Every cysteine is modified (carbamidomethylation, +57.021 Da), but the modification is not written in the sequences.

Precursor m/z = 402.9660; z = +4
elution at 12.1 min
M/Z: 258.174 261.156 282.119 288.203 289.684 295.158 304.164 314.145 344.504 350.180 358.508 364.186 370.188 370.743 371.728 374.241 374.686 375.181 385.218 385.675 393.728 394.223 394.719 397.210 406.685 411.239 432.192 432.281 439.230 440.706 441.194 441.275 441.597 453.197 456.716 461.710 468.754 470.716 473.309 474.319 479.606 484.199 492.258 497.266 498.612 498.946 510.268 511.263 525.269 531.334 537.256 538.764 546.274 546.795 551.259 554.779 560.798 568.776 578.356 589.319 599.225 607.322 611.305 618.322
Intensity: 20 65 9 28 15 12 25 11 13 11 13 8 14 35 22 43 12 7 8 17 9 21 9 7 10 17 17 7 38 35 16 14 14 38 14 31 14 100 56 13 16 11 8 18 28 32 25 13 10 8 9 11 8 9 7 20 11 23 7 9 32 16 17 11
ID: DGDDRPRQPVVINK
Confidence: high
Modifications: none; Chemical formula: C67H113N23O23; Theoretical neutral mass: 1607.8380 Da; Precursor mass error: -1.9 ppm; Precursor neutral mass: 1607.835 Da
Interpreted peaks:
261.156  y2
314.145  b8(3+)
374.241  y3
406.685  b7(2+)
461.710  b8-H2O(2+)
470.716  b8(2+)
473.309  y4
479.606  y12(3+)
498.612  y13(3+)
498.946  y13(3+) iso1
568.776  b10(2+)
Apparently also in the isolation window: GHSMADPATYR, charge 3, m/z 402.52; its peaks: b3 282.119, y3 439.230, b5 484.199, y4 510.268, b6 599.225, y5 607.322

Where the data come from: Organism: Myxococcus xanthus DK 1622. Sample conditions: strain: DK1622 background; material: cells. Cleaved with trypsin. Setup: Orbitrap Exploris 480, HCD.